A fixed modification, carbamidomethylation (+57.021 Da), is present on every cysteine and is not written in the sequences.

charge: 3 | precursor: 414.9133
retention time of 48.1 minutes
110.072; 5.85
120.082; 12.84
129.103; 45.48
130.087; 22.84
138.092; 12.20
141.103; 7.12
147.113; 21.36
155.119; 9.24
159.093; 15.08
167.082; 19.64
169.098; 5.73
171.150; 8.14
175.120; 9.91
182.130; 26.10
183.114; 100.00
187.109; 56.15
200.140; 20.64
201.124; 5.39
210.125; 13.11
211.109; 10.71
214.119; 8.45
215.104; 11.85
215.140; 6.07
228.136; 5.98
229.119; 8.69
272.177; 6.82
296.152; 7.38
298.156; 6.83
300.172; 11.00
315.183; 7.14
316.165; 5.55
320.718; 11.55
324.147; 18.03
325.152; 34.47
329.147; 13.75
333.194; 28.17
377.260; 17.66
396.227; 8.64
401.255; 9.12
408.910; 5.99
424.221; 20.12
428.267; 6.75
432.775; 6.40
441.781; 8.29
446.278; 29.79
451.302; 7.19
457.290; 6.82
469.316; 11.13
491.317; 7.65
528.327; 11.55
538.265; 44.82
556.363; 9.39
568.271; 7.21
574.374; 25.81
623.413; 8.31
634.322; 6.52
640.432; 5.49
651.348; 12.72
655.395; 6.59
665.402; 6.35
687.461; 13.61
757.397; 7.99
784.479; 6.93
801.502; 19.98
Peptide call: QVDVNIKLWK [0.99]
Chemical formula: C58H95N15O15 | Intensity explained: 48% | Order taken from the database: Q1-V2, D3-V4
Peak labels:
129.10	y1-H2O
130.09	y1-NH3
147.11	y1
159.09	W immonium
200.14	a2
210.13	b2-H2O
211.11	b2-NH3
228.14	b2
315.18	y2-H2O
316.17	y2-NH3
325.15	b3-H2O
329.15	int DVN
333.19	y2
401.26	y6++
408.91	precursor-H2O+++
424.22	b4-H2O
428.27	y3-H2O
446.28	y3
469.32	int NIKL
538.27	b5-H2O
556.36	y4-H2O
574.37	y4
651.35	b6-H2O
687.46	y5
784.48	y6-NH3
801.50	y6

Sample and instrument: Sample origin: Homo sapiens. The protease here was trypsin. Acquired with HCD fragmentation.